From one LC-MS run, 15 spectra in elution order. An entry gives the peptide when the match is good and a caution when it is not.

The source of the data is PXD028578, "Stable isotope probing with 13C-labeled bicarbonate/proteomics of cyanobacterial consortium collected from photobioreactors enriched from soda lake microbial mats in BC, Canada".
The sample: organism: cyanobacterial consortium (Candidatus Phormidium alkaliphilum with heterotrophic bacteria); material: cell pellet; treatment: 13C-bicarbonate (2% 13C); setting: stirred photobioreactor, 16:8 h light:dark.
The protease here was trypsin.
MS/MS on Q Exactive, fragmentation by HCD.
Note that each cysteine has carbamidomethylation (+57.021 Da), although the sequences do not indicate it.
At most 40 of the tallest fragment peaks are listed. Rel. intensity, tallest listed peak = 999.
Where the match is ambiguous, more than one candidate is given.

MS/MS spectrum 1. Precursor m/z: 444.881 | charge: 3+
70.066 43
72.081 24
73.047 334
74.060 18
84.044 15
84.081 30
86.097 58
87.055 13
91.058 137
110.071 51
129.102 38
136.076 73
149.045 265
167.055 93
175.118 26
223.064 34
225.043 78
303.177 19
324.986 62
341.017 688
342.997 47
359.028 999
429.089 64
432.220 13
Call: HGQSTYNLEQR (0.55)
Marked peaks: 74.06 is imm. T, 84.04 is imm. E-H2O, 86.10 is imm. L/I, 87.06 is imm. N, 110.07 is imm. H, 136.08 is imm. Y, 175.12 is y1, 303.18 is y2, 432.22 is y3

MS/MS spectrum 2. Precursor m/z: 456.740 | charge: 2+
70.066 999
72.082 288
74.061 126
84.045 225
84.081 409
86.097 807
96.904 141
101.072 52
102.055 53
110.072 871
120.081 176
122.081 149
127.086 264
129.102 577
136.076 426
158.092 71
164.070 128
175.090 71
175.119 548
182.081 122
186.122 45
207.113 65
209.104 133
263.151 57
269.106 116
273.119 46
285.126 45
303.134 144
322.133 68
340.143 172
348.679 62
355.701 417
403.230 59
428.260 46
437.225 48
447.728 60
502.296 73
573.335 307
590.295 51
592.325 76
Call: AMHAVIDR (0.90)
Marked peaks: 72.08 is imm. V, 86.10 is imm. L/I, 110.07 is imm. H, 158.09 is y1-NH3, 175.09 is a2, 175.12 is y1, 209.10 is int(HA), 269.11 is int(MH), 273.12 is y2-NH3, 322.13 is b3-H2O, 340.14 is b3, 355.70 is y6++, 403.23 is y3, 502.30 is y4, 573.34 is y5

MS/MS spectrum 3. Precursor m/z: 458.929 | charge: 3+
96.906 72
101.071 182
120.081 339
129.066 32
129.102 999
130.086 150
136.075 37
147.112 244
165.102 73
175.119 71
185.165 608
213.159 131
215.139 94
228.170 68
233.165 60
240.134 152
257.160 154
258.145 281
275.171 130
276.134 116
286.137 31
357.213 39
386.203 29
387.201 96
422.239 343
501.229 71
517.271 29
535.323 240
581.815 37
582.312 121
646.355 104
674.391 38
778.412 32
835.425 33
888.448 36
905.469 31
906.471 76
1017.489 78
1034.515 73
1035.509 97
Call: IVKQAGDQLFQK (0.98)
Marked peaks: 101.07 is imm. Q, 120.08 is imm. F, 129.07 is int(AG), 129.10 is y1-H2O, 130.09 is y1-NH3, 147.11 is y1, 185.17 is a2, 213.16 is b2, 228.17 is int(VK), 257.16 is y2-H2O, 258.15 is y2-NH3, 275.17 is y2, 276.13 is int(FQ), 422.24 is y3, 535.32 is y4, 581.82 is y10++, 646.36 is y5-NH3, 778.41 is y6, 835.43 is y7, 888.45 is y8-H2O, 906.47 is y8, 1017.49 is y9-NH3, 1034.52 is y9

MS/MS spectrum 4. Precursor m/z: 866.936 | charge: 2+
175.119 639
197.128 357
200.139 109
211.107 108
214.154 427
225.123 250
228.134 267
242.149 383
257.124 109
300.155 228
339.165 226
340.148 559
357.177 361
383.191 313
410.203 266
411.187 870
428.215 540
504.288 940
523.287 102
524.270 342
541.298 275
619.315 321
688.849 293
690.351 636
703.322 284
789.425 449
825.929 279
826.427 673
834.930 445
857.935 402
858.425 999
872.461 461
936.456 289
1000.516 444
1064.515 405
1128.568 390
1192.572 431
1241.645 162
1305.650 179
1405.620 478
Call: unidentified

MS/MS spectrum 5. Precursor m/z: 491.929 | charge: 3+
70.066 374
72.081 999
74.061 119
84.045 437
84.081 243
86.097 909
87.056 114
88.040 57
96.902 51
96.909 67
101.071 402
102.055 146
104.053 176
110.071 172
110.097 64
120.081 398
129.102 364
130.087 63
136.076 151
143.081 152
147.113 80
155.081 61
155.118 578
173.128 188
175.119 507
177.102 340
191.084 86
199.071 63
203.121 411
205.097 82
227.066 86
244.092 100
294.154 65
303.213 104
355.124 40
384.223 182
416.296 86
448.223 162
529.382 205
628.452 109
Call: VMEDQNEVLLKR (0.80)
Marked peaks: 72.08 is imm. V, 84.05 is imm. E-H2O, 84.08 is imm. K-NH3, 86.10 is imm. L/I, 87.06 is imm. N, 88.04 is imm. D, 101.07 is imm. Q, 102.06 is imm. E, 104.05 is imm. M, 175.12 is y1, 203.12 is a2, 303.21 is y2, 416.30 is y3, 529.38 is y4, 628.45 is y5

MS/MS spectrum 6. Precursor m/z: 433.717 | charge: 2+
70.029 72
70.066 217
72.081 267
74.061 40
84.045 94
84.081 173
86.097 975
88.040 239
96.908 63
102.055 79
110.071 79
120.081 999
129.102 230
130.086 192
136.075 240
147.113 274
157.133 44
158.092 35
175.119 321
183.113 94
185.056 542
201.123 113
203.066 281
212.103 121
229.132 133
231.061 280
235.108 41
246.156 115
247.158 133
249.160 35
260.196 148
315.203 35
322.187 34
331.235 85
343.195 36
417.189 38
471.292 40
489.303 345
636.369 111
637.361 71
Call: DDFGTAIK (0.85)
Marked peaks: 74.06 is imm. T, 84.08 is imm. K-NH3, 86.10 is imm. L/I, 88.04 is a1, 120.08 is imm. F, 129.10 is y1-H2O, 130.09 is y1-NH3, 147.11 is y1, 203.07 is a2, 231.06 is b2, 260.20 is y2, 331.24 is y3, 343.20 is int(GTAI), 471.29 is y5-H2O, 489.30 is y5, 636.37 is y6

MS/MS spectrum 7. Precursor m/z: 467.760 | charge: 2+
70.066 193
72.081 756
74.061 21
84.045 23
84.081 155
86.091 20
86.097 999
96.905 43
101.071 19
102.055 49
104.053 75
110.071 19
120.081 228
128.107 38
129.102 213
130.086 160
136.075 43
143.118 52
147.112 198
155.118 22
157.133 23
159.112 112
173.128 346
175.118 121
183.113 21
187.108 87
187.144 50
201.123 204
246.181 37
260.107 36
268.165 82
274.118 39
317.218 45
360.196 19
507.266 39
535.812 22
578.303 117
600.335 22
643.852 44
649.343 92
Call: VSVAAFANR (0.90)
Marked peaks: 72.08 is imm. V, 120.08 is imm. F, 159.11 is a2, 175.12 is y1, 187.11 is b2, 268.17 is b3-H2O, 360.20 is y3, 507.27 is y4, 578.30 is y5, 649.34 is y6

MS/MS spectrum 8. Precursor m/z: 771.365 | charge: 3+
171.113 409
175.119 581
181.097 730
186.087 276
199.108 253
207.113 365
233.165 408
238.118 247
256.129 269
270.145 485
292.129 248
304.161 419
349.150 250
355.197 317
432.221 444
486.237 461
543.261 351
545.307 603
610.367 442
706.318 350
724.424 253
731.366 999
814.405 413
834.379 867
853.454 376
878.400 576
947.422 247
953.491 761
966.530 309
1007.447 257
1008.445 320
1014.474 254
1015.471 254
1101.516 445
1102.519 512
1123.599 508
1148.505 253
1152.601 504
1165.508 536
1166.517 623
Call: unknown

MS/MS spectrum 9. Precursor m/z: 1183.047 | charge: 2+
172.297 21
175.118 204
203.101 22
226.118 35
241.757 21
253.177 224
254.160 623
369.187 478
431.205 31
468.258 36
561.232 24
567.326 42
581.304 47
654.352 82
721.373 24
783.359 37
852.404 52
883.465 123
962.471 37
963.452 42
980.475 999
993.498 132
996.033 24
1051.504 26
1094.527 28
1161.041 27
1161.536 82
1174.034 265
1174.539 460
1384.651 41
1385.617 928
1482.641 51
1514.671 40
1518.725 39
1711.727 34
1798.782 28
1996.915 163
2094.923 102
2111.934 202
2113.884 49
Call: unknown

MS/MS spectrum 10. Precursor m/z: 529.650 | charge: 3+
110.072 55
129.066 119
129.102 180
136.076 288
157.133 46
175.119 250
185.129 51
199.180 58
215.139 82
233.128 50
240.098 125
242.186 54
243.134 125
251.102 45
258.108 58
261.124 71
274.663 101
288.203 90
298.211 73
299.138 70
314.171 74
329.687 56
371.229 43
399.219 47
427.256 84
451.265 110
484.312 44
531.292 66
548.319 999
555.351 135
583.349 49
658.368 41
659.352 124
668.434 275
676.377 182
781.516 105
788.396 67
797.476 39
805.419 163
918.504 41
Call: no reliable match

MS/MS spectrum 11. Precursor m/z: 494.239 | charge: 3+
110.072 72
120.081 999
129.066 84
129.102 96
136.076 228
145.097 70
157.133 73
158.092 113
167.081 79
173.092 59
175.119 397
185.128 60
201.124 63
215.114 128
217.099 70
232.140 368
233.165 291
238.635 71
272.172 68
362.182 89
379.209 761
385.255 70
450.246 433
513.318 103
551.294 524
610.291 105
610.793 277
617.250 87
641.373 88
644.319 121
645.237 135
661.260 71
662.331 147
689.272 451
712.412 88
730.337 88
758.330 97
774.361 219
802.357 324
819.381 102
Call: no reliable match

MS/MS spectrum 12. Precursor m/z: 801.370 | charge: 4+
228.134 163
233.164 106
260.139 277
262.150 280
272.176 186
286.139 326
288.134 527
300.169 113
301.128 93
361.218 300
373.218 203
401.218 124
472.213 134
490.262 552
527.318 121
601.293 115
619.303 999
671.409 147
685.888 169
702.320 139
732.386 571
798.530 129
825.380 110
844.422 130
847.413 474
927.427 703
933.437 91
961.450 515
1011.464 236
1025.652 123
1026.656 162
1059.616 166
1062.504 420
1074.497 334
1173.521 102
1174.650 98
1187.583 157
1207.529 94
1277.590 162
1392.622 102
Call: not identified
A peptide near this m/z would explain some peaks: TTTWIWNLHADAHDFDSQTNDLEEVSR (4+), giving 262.15 is y2, 361.22 is y3, 490.26 is y4, 619.30 is y5, 732.39 is y6, 847.41 is y7, 1062.50 is y9, 1277.59 is y11, 1392.62 is y12

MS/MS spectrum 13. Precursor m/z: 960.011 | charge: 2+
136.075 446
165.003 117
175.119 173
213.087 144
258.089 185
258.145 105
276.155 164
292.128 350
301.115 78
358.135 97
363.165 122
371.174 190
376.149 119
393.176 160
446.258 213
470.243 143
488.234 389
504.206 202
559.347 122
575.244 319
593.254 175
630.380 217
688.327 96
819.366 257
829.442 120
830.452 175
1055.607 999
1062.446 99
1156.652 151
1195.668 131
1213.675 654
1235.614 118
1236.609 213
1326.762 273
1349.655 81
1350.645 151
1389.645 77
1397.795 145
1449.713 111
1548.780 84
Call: unassigned

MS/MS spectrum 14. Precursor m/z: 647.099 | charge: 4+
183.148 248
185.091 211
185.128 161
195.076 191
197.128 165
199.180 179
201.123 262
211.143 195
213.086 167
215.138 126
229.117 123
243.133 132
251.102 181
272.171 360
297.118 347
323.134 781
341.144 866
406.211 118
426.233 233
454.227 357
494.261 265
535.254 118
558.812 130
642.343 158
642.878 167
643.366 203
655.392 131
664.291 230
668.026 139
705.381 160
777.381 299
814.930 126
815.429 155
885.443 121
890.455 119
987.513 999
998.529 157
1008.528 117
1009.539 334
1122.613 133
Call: none found

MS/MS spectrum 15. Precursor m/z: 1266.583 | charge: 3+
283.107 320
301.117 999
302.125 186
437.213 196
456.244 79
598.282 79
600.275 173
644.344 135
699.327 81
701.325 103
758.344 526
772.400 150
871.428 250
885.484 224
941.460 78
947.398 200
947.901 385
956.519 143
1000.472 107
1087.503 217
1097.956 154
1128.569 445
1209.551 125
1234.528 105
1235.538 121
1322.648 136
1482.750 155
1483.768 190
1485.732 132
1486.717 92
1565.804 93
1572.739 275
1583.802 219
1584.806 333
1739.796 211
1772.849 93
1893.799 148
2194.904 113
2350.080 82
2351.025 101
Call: no confident match